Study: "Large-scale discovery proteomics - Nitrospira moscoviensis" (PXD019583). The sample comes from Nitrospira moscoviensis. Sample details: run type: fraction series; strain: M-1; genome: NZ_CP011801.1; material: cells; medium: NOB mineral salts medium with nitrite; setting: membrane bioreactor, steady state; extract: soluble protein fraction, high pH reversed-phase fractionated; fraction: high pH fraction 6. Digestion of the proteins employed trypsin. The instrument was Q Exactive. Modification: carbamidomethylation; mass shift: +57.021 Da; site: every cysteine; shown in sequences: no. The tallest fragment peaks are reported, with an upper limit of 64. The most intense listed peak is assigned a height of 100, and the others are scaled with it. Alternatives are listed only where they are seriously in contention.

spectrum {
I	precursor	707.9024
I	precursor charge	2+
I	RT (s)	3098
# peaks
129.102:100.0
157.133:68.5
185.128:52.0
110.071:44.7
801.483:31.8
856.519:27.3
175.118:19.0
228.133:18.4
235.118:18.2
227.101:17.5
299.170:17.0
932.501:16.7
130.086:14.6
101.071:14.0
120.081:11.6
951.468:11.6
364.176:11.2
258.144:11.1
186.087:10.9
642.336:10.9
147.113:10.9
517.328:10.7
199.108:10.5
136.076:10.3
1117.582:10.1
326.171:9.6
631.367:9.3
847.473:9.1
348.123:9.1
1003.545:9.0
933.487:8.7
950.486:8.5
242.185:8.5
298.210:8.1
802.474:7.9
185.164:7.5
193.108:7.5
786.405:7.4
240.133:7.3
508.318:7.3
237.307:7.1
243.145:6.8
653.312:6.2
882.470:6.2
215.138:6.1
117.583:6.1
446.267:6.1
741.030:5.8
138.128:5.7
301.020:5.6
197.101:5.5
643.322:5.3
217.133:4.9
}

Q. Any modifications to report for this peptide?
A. The answer is no.

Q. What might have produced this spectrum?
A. AILNAMGINKLEK (99%)

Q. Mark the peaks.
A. 129.102 = y1-H2O; 130.086 = y1-NH3; 147.113 = y1; 157.133 = a2; 185.128 = b2; 258.144 = y2-H2O; 298.210 = b3; 299.170 = int LNA; 517.328 = y4; 631.367 = y5; 801.483 = y7; 932.501 = y8; 1003.545 = y9; 1117.582 = y10

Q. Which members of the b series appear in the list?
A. b2 and b3.

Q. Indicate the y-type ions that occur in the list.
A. y1, y4, y5, y7, y8, y9 and y10.

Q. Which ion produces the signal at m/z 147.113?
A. The ion at m/z 147.113 is y1, corresponding to the last residue (K), charge 1+.